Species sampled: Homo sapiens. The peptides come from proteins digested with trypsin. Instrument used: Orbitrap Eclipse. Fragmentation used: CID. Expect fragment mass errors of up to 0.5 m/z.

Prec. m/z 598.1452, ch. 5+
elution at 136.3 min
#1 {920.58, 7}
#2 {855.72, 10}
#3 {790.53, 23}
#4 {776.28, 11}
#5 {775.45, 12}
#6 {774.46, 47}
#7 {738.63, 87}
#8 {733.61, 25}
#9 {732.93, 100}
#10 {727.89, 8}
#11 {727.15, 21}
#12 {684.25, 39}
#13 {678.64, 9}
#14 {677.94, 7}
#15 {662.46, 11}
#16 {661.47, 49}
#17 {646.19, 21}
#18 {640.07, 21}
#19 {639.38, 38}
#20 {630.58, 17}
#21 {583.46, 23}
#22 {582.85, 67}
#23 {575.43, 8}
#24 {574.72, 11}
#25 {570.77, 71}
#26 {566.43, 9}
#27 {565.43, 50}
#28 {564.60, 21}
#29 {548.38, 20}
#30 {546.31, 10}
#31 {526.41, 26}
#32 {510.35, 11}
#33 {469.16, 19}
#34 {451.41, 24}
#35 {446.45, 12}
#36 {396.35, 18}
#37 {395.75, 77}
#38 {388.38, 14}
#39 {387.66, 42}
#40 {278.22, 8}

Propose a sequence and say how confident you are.
[+304.2071]-DQLIYNLLK[+304.2071]EEQTPQNK[+304.2071]
Reliability: almost certain, 99%

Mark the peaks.
451.41 -> y1 | 565.43 -> y2 | 790.53 -> y4 | 395.75 -> y4^2 | 446.45 -> y5^2 | 510.35 -> y6^2 | 570.77 -> y9^3 | 646.19 -> y11^3 | 684.25 -> y12^3 | 738.63 -> y13^3 | 548.38 -> b2 | 661.47 -> b3 | 774.46 -> b4 | 630.58 -> b8-H2O^2 or y8-H2O^2 | 639.38 -> y8^2 or b8^2 | 855.72 -> y9^2 or b9^2 | 566.43 -> y2 isotope | 662.46 -> b3 isotope | 775.45 -> b4 isotope

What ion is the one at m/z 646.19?
The peak at m/z 646.19 is assigned to y11^3, which represents the last 11 residues (LLKEEQTPQNK), charge 3+.

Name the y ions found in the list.
y1, y2, y4, y5, y6, y9, y11, y12 and y13.

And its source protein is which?
L-lactate dehydrogenase A chain (LDHA, P00338), residues 6 to 22.